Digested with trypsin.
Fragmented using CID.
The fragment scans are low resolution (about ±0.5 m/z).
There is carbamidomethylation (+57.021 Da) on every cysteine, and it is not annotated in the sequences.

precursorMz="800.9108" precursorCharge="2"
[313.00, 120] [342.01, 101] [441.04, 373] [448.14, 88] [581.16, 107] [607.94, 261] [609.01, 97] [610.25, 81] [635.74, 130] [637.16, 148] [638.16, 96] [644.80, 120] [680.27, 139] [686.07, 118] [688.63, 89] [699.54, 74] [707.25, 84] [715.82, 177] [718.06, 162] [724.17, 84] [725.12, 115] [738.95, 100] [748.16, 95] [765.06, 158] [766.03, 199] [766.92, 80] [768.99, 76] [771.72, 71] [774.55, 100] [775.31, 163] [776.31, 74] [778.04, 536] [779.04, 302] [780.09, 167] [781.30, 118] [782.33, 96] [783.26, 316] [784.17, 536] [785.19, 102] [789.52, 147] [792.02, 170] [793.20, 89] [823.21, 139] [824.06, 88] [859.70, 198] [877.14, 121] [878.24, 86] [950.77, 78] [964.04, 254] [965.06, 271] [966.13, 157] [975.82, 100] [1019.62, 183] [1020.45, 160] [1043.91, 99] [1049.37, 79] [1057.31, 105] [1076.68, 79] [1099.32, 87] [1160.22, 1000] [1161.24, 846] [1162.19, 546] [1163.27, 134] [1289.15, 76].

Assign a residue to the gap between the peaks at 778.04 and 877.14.
Difference 99.10, in line with valine (V) (residue mass 99.07).

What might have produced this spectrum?
AVAAQPVSVGICGSER
Confidence: almost certain, 99%

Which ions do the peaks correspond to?
b4 (313.00), b5 (441.04), y4 (448.14), y5 (607.94), b7 (637.16), y12^2 (644.80), y13^2 (680.27), y14^2 (715.82), b8 (724.17), y7 (778.04), y7 13C (779.04), b9 (823.21), b9 13C (824.06), y8 (877.14), y8 13C (878.24), y9 (964.04), y11 (1160.22), y11 13C (1161.24)

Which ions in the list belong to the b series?
b4, b5, b7, b8 and b9.